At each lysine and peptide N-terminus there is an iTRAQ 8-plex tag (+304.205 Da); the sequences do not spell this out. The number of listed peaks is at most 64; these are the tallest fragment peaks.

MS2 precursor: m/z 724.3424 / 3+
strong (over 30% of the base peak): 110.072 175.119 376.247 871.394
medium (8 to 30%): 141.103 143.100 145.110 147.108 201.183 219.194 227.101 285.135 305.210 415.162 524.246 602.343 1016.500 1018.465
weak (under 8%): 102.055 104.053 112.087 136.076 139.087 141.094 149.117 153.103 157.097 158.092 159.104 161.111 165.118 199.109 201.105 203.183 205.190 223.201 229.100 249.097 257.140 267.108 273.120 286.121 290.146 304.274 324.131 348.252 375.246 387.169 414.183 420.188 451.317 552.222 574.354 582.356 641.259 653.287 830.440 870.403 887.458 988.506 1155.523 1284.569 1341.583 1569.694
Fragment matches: 102.055 -> imm(E) | 104.053 -> imm(M) | 110.072 -> imm(H) | 112.087 -> imm(R-NH3) | 158.092 -> y1-NH3 | 175.119 -> y1 | 199.109 -> PE-CO internal | 201.105 -> PM-CO internal | 227.101 -> PE internal | 229.100 -> PM internal | 249.097 -> EH-H2O internal | 257.140 -> HF-CO internal | 267.108 -> EH internal | 273.120 -> y2-NH3 | 285.135 -> HF internal | 286.121 -> PMG internal | 290.146 -> y2 | 305.210 -> tag ion | 324.131 -> GEH internal | 348.252 -> a1 | 376.247 -> b1 | 415.162 -> EPMG internal | 420.188 -> y3-NH3 | 524.246 -> y4 | 552.222 -> PMGEH internal | 574.354 -> a3 | 602.343 -> b3 | 641.259 -> PEPMGE internal | 653.287 -> y5 | 830.440 -> b5 | 871.394 -> y7 | 887.458 -> b6 | 988.506 -> a7 | 1016.500 -> b7 | 1018.465 -> y8 | 1155.523 -> y9 | 1284.569 -> y10 | 1341.583 -> y11 | 1569.694 -> y13
Peptide candidates:
1) APEPMGEHFFAESFDR [99%]
Modified residues: only the fixed ones
Explained intensity: 77%
Bonds covered: 11 of 15
Protein match: Calnexin (A0A3Q1G310)
Residues: 88-103
Precursor neutral mass: 2170.005 Da

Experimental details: organism=Acanthochromis polyacanthus. Experimental condition: material: whole brain; time: juvenile, 5 weeks old; extract: protein, tryptic peptides, SCX fractionated; mixed channels: control and elevated CO2 (short-term, long-term, inter-generational) for sensitive and tolerant parental phenotypes. The peptides come from proteins digested with trypsin. The experiment used Q Exactive HF as its mass spectrometer.